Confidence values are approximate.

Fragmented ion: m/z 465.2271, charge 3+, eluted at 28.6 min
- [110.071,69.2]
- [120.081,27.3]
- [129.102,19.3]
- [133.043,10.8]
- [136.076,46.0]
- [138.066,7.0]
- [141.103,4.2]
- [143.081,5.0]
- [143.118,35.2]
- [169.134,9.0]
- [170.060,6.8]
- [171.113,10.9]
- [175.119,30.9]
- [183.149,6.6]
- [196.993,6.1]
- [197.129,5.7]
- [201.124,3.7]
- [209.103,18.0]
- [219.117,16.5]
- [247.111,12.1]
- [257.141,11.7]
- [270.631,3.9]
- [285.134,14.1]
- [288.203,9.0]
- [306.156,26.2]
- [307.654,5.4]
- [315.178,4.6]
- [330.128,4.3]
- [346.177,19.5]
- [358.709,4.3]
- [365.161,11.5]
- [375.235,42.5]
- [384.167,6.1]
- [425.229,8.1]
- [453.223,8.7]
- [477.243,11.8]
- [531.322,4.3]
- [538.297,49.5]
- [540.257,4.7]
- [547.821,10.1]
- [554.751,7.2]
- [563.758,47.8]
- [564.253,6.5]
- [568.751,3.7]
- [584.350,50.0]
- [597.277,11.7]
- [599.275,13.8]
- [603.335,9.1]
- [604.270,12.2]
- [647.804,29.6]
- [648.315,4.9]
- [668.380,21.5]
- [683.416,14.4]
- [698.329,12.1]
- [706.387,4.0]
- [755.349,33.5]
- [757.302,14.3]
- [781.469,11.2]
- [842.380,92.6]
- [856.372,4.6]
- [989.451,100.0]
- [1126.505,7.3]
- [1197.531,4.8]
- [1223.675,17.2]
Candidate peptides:
1) VPAHFSGC[Carbamidomethyl]YSLR (99%)
Modifications: carbamidomethylation on C8
Elemental formula: C62H92N18O17S
Monoisotopic mass: 1392.6609 Da
Backbone bonds with an ion: 11 of 11
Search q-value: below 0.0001
Source protein: amidase (SMACR_01628, A0A8S8ZWM5)
Location: 218-229
Residues whose order the peaks leave open: none
Fragment matches:
- 989.45: y8
- 842.38: y7
- 110.07: immonium H
- 538.30: y4
- 563.76: y9(2+)
- 136.08: immonium Y
- 375.24: y3
- 755.35: y6
- 175.12: y1
- 647.80: y11(2+)
- 120.08: immonium F
- 306.16: internal PAH
- 209.10: internal AH
- 285.13: internal HF
- 599.28: y10(2+)
- 698.33: y5
- 257.14: internal HF-CO
- 597.28: internal PAHFSG
- 133.04: immonium C(cam)
- 169.13: a2
- 288.20: y2
- 453.22: internal PAHF
- 1126.51: y9
- 554.75: y9-H2O(2+)
- 197.13: b2
- 540.26: internal PAHFS
- 856.37: b8
- 201.12: internal SL
Apparently also in the isolation window: AVEAELLHEVKR, 3+, precursor 465.26. Ions: b2 171.11, y4 531.32, y5 668.38, y6 781.47, y10 1223.68

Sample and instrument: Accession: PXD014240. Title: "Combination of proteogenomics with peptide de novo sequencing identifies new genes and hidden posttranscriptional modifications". Organism(s): Sordaria macrospora. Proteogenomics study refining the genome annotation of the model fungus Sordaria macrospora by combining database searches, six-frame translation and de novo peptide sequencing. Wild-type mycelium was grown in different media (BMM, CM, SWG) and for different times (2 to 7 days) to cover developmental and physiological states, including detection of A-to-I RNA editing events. Recorded for this sample: strain: R19027 (wild type); genotype: wild type; genome: PRJNA391581; material: mycelium; time: 7 days; medium: BMM liquid medium; method: trypsin digestion, pH 8. The protease used was trypsin.